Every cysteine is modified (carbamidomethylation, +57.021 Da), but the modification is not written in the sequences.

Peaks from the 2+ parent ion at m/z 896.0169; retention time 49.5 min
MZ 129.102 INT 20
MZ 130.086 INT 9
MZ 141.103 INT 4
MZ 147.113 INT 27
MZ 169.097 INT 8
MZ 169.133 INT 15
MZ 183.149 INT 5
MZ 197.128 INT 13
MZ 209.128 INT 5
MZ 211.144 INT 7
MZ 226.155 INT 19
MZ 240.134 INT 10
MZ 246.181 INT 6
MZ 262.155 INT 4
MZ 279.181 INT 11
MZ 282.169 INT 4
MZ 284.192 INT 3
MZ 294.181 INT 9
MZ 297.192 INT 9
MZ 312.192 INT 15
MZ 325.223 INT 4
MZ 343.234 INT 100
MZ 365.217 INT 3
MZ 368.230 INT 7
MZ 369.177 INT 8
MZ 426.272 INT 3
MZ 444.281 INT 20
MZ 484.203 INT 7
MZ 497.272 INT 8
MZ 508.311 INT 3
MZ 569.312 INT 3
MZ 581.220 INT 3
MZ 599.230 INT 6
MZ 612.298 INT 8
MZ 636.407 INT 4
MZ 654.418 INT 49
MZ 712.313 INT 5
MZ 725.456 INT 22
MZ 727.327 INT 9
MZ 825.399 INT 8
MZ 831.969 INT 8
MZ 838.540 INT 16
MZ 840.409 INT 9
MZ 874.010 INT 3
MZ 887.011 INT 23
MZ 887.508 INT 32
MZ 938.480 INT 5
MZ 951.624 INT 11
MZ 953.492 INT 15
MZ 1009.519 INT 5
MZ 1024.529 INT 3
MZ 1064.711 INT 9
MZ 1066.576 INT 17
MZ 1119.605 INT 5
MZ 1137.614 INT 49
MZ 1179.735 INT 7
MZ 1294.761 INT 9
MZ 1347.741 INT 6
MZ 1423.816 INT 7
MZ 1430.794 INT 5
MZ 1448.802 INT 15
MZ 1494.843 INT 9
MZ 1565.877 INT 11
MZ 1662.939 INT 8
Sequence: KPAAEDDLLLAPLTPVK (prob. 99%)
Mods: none
Elemental formula: C82H139N19O25
Mass error: +0.2 ppm
Explained intensity: 94%
Protein: PEGA domain-containing protein (MXAN_5738, Q1D0E8)
Location: 65-81
Taxon: Myxococcus xanthus
Precursor neutral mass: 1790.019 Da
Stretches of unproven order: P12-L13
Explained peaks: 147.113 is y1; 246.181 is y2; 343.234 is y3; 444.281 is y4; 654.418 is y6; 725.456 is y7; 838.540 is y8; 951.624 is y9; 1064.711 is y10; 1179.735 is y11; 1294.761 is y12; 1423.816 is y13; 1494.843 is y14; 1565.877 is y15; 1662.939 is y16; 831.969 is y16++; 226.155 is b2; 297.192 is b3; 368.230 is b4; 497.272 is b5; 612.298 is b6; 727.327 is b7; 840.409 is b8; 953.492 is b9; 1066.576 is b10; 1137.614 is b11; 569.312 is b11++; 1347.741 is b13; 1448.802 is b14; 129.102 is y1-H2O; 130.086 is y1-NH3; 325.223 is y3-H2O; 426.272 is y4-H2O; 636.407 is y6-H2O; 209.128 is b2-NH3; 279.181 is b3-H2O; 1119.605 is b11-H2O; 1430.794 is b14-H2O; 887.011 is precursor-H2O++; 887.508 is precursor-NH3++; 141.103 is internal-PA-CO; 169.097 is internal-PA; 169.133 is internal-PV-CO; 183.149 is internal-PL-CO; 197.128 is internal-PV; 211.144 is internal-PL; 240.134 is internal-PAA; 294.181 is internal-PLT-H2O; 312.192 is internal-PLT; 369.177 is internal-PAAE; 484.203 is internal-PAAED; 508.311 is internal-PLTPV; 599.230 is internal-PAAEDD

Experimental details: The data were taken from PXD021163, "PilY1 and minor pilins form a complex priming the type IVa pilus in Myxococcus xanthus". The biological material was derived from Myxococcus xanthus DK 1622. Sample details: strain: DK1622 derivative. Protein digestion was performed with trypsin. The mass spectrometer used for acquisition was Q Exactive.